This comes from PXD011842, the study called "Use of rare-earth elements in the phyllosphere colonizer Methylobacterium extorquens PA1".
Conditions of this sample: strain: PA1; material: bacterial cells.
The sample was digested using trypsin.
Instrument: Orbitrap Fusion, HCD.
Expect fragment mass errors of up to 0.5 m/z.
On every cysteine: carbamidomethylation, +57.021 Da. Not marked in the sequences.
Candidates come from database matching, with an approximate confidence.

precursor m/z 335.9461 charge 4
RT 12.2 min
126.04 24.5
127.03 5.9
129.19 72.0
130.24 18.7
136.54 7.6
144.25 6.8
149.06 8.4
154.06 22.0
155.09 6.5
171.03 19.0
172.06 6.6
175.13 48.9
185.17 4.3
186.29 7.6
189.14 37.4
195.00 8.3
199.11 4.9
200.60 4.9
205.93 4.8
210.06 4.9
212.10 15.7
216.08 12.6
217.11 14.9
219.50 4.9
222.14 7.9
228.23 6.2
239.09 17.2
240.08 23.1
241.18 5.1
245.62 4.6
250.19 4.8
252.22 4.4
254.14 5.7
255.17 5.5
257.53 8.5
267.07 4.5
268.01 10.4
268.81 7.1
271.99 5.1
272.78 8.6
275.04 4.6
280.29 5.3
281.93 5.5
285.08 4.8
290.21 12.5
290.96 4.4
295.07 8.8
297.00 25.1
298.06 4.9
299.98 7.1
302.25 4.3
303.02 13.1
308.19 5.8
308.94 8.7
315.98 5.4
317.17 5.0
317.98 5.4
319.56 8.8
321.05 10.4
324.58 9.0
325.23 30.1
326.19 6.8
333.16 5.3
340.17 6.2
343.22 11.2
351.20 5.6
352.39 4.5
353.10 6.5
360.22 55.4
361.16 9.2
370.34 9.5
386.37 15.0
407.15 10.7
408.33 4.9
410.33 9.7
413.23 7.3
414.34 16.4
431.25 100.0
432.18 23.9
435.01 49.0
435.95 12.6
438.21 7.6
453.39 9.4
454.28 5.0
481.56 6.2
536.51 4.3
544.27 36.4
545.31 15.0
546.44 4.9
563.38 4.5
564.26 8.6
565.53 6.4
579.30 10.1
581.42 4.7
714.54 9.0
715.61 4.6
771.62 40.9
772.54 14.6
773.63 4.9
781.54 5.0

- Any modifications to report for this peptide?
  No reportable modification.

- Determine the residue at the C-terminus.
  Arginine (R).

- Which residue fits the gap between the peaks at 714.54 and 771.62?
  For a gap of 57.08, the match is glycine (G), with residue mass 57.02.

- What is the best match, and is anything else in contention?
  1. SEQKPGGLLAGKR: 99%

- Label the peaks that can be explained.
  y1: 175.13
a2: 189.14
y4++: 216.08
b2: 217.11
y5++: 272.78
y3: 360.22
y3 M+1: 361.16
y8++: 386.37
y4: 431.25
y4 M+1: 432.18
y9++: 435.01
y5: 544.27
y5 M+1: 545.31
y7: 714.54
y7 M+1: 715.61
y8: 771.62
y8 M+1: 772.54